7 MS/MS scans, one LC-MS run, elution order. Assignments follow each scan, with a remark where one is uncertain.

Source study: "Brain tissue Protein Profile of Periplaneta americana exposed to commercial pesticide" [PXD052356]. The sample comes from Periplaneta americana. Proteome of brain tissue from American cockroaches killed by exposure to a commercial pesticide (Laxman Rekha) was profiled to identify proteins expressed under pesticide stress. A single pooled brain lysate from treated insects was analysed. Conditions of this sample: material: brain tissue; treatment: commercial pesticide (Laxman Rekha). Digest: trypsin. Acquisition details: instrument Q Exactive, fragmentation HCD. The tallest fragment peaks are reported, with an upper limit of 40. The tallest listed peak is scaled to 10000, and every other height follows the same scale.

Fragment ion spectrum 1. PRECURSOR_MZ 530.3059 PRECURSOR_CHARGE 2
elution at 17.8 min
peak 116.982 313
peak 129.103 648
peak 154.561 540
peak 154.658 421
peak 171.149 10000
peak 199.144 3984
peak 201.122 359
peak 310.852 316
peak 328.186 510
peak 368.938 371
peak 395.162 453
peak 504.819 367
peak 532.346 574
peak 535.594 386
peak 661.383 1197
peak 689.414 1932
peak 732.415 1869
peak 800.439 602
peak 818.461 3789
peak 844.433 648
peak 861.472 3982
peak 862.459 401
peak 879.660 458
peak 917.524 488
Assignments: 129.103 y1-H2O; 171.149 a2; 199.144 b2; 328.186 b3; 532.346 y4; 661.383 y5; 732.415 y6; 844.433 y7-NH3; 861.472 y7
Assignment: VVEAETK(+43.01)LK
Probability correct: 85%
Other candidates: -
Elemental formula: C46H82N12O16
Matched intensity: 68%
Bond coverage: 4 of 8

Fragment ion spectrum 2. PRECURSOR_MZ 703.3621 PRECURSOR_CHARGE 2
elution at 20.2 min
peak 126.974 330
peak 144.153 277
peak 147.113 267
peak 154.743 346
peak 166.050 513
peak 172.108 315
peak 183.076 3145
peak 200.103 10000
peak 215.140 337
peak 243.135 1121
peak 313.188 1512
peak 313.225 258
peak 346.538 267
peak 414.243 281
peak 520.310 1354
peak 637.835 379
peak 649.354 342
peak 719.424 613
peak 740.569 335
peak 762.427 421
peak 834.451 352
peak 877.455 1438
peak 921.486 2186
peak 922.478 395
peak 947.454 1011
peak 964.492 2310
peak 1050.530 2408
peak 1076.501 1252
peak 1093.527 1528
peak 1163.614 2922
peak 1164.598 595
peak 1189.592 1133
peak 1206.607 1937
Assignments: 147.113 y1; 172.108 a2; 183.076 b2-NH3; 200.103 b2; 215.140 internal LE-CO; 243.135 internal LE; 313.188 b3; 520.310 y4; 649.354 y5; 762.427 y6; 877.455 y7; 947.454 y8-NH3; 964.492 y8; 1076.501 y9-NH3; 1093.527 y9; 1189.592 y10-NH3; 1206.607 y10
Assignment: AQLESDLETTK(+43.01)K
Probability correct: 80%
Other candidates: AQLESDLETTKK(+43.01) - 5%
The doubt is over which residue is modified.

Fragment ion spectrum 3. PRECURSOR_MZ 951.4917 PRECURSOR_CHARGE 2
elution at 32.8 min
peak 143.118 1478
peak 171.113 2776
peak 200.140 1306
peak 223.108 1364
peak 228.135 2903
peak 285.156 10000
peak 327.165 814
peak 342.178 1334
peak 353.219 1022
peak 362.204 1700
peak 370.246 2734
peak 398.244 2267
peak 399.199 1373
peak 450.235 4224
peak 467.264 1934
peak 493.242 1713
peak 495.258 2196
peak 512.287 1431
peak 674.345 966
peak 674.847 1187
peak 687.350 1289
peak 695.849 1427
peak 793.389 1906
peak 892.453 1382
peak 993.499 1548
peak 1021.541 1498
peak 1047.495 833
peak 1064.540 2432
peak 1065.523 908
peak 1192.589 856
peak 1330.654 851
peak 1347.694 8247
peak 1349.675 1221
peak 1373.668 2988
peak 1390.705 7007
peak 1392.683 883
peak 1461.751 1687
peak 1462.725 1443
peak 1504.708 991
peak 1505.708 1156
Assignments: 143.118 a2; 171.113 b2; 200.140 internal LN-CO; 228.135 internal LN; 285.156 b3; 327.165 internal PTQ; 342.178 internal NLN; 362.204 y4; 370.246 a4; 398.244 b4; 493.242 y5; 495.258 b5-NH3; 512.287 b5; 687.350 y13-NH3²⁺; 695.849 y13²⁺; 793.389 y7; 892.453 y8; 993.499 y9; 1047.495 y10-NH3; 1064.540 y10; 1192.589 y11; 1373.668 y13-NH3; 1390.705 y13
Assignment: GLNLNPTQATVEK(+43.01)MGGTK
Probability correct: 90%
Other candidates: -
Elemental formula: C79H136N24O28S
Matched intensity: 64%
Bond coverage: 11 of 17
Species: Periplaneta americana

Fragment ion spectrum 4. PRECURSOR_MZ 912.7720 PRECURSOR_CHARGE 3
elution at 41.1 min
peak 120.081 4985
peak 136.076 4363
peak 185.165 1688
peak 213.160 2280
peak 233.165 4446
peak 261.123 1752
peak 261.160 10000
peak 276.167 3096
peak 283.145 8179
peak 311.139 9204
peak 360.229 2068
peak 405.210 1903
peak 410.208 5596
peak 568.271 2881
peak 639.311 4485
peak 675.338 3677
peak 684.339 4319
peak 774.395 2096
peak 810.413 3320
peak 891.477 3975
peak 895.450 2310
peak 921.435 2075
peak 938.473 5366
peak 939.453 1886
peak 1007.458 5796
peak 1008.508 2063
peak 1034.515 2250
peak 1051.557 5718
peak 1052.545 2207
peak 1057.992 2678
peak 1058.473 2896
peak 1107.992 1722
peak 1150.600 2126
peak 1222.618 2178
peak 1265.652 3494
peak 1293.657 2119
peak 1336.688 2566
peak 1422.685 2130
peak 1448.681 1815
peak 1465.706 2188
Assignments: 120.081 imm. F; 136.076 imm. Y; 283.145 a2; 311.139 b2; 410.208 b3; 684.339 y5; 1007.458 y16²⁺; 1057.992 y17²⁺
Assignment: FYVIVTPYVQQDAHDFEPYNYK
Probability correct: 60%
Other candidates: -

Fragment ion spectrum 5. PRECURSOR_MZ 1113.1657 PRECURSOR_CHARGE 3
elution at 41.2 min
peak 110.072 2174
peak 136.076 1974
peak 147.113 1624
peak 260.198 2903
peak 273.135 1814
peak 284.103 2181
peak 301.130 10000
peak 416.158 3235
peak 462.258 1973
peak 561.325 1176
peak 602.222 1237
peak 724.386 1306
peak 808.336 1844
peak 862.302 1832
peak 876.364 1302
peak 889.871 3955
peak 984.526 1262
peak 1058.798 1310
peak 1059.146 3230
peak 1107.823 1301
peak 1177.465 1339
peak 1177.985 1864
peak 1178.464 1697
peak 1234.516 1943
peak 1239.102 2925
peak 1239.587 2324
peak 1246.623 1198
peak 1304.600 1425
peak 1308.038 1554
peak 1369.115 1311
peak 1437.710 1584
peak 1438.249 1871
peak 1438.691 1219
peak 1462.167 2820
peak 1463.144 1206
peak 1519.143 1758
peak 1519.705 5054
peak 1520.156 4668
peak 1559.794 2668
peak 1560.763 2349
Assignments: 110.072 imm. H; 136.076 imm. Y; 147.113 y1; 260.198 y2; 273.135 a2; 301.130 b2; 416.158 b3; 462.258 y4; 561.325 y5; 602.222 b5; 724.386 y6; 808.336 b14²⁺; 862.302 b7; 889.871 b15²⁺; 984.526 y8; 1177.465 b20²⁺; 1246.623 y10
Assignment: YHN(+0.98)GEEMPARPSNMYPTN(+0.98)FDLFYVSDIK
Probability correct: 80%
Other candidates: -

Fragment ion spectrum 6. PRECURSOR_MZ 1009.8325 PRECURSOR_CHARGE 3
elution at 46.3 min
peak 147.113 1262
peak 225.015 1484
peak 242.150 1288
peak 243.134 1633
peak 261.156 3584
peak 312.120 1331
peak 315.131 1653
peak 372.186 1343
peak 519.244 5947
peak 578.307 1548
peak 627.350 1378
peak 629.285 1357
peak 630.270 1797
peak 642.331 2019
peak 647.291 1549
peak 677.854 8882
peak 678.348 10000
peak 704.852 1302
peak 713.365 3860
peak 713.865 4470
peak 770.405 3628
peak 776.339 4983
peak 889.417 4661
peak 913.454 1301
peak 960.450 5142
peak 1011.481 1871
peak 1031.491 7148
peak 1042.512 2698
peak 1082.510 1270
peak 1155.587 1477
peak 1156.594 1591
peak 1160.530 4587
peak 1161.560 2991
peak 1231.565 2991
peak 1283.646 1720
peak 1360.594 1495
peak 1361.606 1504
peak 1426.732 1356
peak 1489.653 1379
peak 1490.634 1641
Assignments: 147.113 y1; 242.150 internal LQ; 243.134 internal LE; 261.156 y2; 372.186 y3-H2O; 519.244 y4; 578.307 b9²⁺; 627.350 b5; 629.285 y5-H2O; 630.270 y5-NH3; 642.331 b10²⁺; 647.291 y5; 677.854 b11²⁺; 704.852 b12-NH3²⁺; 713.365 b12²⁺; 713.865 b12²⁺ isotope; 776.339 y6; 889.417 y7; 913.454 b7; 960.450 y8; 1031.491 y9; 1042.512 b8; 1155.587 b9; 1156.594 b9 isotope; 1160.530 y10; 1231.565 y11; 1283.646 b10; 1360.594 y12; 1361.606 y12 isotope; 1489.653 y13
Assignment: RLEVEK(+43.01)DELQAALEEAEAALEQEENK
Probability correct: 90%
Other candidates: -
Elemental formula: C126H207N35O51
Matched intensity: 76%
Bond coverage: 19 of 25
Species: Periplaneta americana

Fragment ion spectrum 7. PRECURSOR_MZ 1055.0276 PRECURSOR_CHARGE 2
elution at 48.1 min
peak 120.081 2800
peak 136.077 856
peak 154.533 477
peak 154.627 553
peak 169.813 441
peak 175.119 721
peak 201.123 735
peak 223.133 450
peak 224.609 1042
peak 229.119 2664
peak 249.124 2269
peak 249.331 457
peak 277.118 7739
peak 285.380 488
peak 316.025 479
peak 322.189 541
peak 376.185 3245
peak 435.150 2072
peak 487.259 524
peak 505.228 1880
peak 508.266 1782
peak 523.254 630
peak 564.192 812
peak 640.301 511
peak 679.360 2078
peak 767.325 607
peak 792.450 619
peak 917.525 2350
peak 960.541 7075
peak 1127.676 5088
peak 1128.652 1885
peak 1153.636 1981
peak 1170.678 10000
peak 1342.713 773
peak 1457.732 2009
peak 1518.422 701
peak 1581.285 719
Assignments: 120.081 imm. F; 175.119 y1; 201.123 internal EV-CO; 229.119 internal EV; 249.124 a2; 277.118 b2; 322.189 y2; 376.185 b3; 435.150 internal FDGD; 505.228 b4; 508.266 y3; 767.325 b6; 792.450 y5; 960.541 y7; 1170.678 y9
Assignment: FEVEFDGDPLPAIK(+43.01)WFR
Probability correct: 90%
Other candidates: -
Elemental formula: C101H141N23O27
Matched intensity: 64%
Bond coverage: 10 of 16
Species: Periplaneta americana